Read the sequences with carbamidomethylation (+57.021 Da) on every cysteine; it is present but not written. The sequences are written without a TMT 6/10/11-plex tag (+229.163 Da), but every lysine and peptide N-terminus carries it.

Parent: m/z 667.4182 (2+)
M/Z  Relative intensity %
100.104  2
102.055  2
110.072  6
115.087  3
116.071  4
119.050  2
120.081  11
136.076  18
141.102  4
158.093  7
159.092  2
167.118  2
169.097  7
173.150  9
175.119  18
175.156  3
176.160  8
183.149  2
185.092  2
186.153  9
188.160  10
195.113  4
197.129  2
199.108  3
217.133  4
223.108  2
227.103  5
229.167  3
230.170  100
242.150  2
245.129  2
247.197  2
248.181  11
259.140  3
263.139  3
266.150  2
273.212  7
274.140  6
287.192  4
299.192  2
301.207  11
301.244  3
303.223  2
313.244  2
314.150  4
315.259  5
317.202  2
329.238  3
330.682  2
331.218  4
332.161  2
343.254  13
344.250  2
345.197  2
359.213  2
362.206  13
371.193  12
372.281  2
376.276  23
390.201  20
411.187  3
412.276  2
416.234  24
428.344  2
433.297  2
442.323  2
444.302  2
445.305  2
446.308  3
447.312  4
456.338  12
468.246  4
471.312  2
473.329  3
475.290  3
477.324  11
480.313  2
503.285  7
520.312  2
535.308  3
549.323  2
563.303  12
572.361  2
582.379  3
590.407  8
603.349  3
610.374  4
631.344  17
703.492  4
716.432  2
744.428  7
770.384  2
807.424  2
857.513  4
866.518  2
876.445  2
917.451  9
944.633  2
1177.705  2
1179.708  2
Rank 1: CLQLLTK 99%
Formula: C54[13C]8H110N12[15N]2O15S
Theoretical neutral mass: 1332.8205 Da
Precursor error: +1.0 ppm
Intensity explained: 37%
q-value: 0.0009
Fragment ions: 230.17 whole tag; 362.21 a1; 376.28 y1; 390.20 b1; 475.29 a2; 477.32 y2; 503.29 b2; 590.41 y3; 603.35 a3; 631.34 b3; 703.49 y4; 716.43 a4; 744.43 b4; 857.51 b5; 944.63 y6

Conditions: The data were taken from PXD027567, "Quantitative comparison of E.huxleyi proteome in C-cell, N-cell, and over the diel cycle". Biological source: Emiliania huxleyi. Digest: trypsin. Fragmentation: HCD; instrument: Q Exactive HF.